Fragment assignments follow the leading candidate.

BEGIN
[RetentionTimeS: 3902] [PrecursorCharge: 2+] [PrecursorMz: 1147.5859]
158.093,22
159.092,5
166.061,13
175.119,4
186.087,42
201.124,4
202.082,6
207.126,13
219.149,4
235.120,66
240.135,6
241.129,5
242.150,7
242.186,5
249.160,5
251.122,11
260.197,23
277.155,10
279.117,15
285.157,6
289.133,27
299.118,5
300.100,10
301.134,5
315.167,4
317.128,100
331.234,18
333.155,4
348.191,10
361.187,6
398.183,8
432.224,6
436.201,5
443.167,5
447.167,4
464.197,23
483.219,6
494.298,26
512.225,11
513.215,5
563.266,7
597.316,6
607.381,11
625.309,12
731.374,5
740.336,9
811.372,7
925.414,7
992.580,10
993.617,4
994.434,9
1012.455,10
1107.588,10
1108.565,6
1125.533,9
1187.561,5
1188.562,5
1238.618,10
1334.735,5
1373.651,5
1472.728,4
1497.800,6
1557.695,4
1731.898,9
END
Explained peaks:
m/z 260.197: y2
m/z 331.234: y3
m/z 494.298: y4
m/z 607.381: y5
m/z 992.580: y9
m/z 1334.735: y12
m/z 1497.800: y13
m/z 1731.898: y15
m/z 186.087: b2
m/z 317.128: b3
m/z 464.197: b4
m/z 563.266: b5
m/z 1187.561: b10
m/z 242.186: y2-H2O
m/z 299.118: b3-H2O
m/z 300.100: b3-NH3
m/z 447.167: b4-NH3
m/z 1557.695: b14-NH3
m/z 158.093: a2
m/z 289.133: a3
m/z 436.201: a4
m/z 201.124: SI internal
m/z 202.082: NS internal
m/z 207.126: PH-CO internal
m/z 235.120: PH internal
m/z 249.160: IY-CO internal
m/z 251.122: MF-CO internal
m/z 277.155: IY internal
m/z 279.117: MF internal
m/z 315.167: NSI internal
m/z 348.191: IYA internal
m/z 398.183: PHY internal
m/z 512.225: PHYN internal
m/z 625.309: PHYNL internal
m/z 740.336: PHYNLN(deam) internal
m/z 1188.562: b10 M+1
Sequences that fit:
1. NAMFVPHYNLN(deam)ANSIIYALK | uncertain, 45%
2. NAMFVPHYNLN(deam)ANSILYALK | uncertain, 45%
3. NAMFVPHYN(deam)LNANSIIYALK | outside chance, 5%

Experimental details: Digestion: trypsin. Ions fragmented via HCD.